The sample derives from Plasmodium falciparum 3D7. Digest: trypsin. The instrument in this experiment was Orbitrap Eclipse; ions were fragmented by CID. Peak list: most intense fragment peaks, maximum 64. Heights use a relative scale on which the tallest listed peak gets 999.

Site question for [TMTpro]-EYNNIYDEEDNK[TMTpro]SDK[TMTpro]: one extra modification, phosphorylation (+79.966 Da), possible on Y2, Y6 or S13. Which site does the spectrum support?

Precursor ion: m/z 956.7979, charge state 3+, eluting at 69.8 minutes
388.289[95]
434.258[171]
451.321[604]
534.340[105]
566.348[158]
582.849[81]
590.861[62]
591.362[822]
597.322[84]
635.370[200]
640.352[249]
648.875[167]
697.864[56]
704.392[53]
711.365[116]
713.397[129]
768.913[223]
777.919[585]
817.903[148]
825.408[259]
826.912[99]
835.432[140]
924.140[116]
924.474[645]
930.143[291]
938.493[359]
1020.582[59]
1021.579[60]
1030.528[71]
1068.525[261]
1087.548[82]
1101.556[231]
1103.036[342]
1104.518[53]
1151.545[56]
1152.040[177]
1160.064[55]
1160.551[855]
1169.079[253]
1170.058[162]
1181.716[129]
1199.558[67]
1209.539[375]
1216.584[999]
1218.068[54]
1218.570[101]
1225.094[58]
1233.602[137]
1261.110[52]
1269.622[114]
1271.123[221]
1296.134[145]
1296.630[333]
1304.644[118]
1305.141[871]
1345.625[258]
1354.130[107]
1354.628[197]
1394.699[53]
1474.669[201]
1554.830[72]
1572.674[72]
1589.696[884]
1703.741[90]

The peptide is [TMTpro]-EYNNIYDEEDNK[TMTpro]S[Phospho]DK[TMTpro], with the modification on S13. b(12) 2+ at 1068.525, b(7) at 1216.584 and b(10) at 1589.696 can be explained by S13 but not by Y6. A fit to b(5) at 938.493, b(7) at 1216.584 and b(10) at 1589.696 is obtained with S13 and not with Y2.

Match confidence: 0.99
Peaks accounted for:
mz,ion
451.321,y(1) +K[TMTpro]
566.348,y(2) +D
640.352,y(5) 2+ +NK[TMTpro]S[Phospho]
697.864,y(6) 2+ +D
826.912,y(8) 2+ +EE
1218.068,y(14) 2+
434.258,b(1) +[TMTpro]-E
597.322,b(2) +Y
711.365,b(3) +N
825.408,b(4) +N
938.493,b(5) +I
1101.556,b(6) +Y
1216.584,b(7) +D
1345.625,b(8) +E
1474.669,b(9) +E
1589.696,b(10) +D
1703.741,b(11) +N
1068.525,b(12) 2+ +K[TMTpro]
1209.539,b(14) 2+ +S[Phospho]D
635.370,y(3)-H3PO4
534.340,y(4)-H3PO4 2+
1181.716,y(5)-H3PO4
591.362,y(5)-H3PO4 2+
648.875,y(6)-H3PO4 2+
713.397,y(7)-H3PO4 2+
1554.830,y(8)-H3PO4
777.919,y(8)-H3PO4 2+
817.903,y(8)-H2O 2+
835.432,y(9)-H3PO4 2+
1030.528,y(12)-H3PO4 2+
1087.548,y(13)-H3PO4 2+
1169.079,y(14)-H3PO4 2+
1199.558,b(7)-NH3
1572.674,b(10)-NH3
1103.036,b(13)-H3PO4 2+
1160.551,b(14)-H3PO4 2+
924.140,precursor-H3PO4 3+
1218.570,y(14) 2+ 13C